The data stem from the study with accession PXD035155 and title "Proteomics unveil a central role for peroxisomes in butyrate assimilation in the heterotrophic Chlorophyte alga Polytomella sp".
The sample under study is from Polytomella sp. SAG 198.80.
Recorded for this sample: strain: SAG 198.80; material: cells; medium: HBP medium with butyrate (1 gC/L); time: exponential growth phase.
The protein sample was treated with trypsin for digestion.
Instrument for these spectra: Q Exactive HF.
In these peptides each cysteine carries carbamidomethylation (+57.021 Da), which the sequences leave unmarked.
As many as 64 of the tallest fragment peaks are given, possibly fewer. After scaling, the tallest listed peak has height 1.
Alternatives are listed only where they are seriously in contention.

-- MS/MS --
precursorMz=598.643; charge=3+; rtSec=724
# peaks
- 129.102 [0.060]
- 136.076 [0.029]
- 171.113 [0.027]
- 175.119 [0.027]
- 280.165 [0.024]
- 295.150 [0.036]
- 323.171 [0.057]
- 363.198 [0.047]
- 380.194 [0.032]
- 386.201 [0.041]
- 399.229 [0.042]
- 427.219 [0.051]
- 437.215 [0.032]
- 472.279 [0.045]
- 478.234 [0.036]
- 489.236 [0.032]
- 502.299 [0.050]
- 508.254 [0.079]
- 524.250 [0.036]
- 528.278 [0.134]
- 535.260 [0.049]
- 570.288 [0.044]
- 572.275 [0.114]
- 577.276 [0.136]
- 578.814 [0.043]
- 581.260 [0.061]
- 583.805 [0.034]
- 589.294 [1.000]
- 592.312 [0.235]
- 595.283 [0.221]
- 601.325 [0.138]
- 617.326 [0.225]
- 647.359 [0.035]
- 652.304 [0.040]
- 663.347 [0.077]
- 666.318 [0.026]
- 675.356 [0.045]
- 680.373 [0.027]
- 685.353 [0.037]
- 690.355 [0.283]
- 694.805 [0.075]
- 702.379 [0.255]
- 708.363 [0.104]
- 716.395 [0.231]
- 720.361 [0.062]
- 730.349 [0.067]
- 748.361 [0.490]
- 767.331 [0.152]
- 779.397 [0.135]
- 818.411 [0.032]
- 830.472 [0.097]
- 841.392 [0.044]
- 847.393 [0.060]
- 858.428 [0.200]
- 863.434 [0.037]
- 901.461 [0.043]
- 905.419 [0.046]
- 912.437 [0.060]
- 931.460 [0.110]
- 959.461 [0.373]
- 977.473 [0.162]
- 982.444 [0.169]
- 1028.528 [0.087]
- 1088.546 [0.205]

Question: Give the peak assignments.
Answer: 502.299 y4 | 617.326 y5 +D | 716.395 y6 +V | 901.461 y8 +GQ | 437.215 b4 | 508.254 b5 +A | 595.283 b6 +S | 708.363 b7 +I | 779.397 b8 +A | 589.294 b12²⁺ | 129.102 y1-H2O | 386.201 y3-NH3 | 535.260 y10-NH3²⁺ | 577.276 b6-H2O | 690.355 b7-H2O | 680.373 a7

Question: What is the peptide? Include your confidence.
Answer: AIHDASIANGQVDVQQK (prob. 99%)

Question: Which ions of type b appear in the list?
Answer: b4, b5, b6, b7, b8 and b12.

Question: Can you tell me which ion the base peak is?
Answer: The ion b12²⁺ accounts for m/z 589.294: the first 12 residues (AIHDASIANGQV), charge 2+.

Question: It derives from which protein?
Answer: t-SNARE coiled-coil homology domain-containing protein (PPAR00522_LOCUS442, A0A7S0UIU0, Polytomella parva), residues 63 to 79.

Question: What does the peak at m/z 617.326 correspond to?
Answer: That peak, m/z 617.326, is y5: the last 5 residues (DVQQK), charge 1+.